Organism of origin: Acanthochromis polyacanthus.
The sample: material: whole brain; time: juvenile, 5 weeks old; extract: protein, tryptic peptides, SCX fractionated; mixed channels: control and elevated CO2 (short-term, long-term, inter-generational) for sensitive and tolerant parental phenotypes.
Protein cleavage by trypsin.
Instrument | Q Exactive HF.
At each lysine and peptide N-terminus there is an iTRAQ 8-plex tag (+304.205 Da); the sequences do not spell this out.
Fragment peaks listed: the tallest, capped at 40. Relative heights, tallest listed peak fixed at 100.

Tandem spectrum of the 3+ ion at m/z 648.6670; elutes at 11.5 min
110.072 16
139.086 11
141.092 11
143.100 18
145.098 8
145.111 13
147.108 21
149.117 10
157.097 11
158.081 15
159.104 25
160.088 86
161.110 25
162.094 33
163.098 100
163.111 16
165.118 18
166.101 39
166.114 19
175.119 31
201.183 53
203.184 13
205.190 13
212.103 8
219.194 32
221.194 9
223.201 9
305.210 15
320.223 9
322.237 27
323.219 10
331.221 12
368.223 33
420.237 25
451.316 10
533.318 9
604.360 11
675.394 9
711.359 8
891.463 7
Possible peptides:
- DIAAESPNNPNADRR, probability 99%
Modified residues: only the fixed ones | Molecular formula: C72[13C]7H130N27[15N]O29 | Matched intensity: 17% | Cleavages seen: 7 of 14 | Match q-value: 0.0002
Labelled peaks: {"y2^2+": 166.11, "y1": 175.12, "cleaved tag": 305.21, "y2": 331.22, "b1": 420.24, "b2": 533.32, "b3": 604.36, "b4": 675.39, "y6-NH3": 711.36, "b6": 891.46}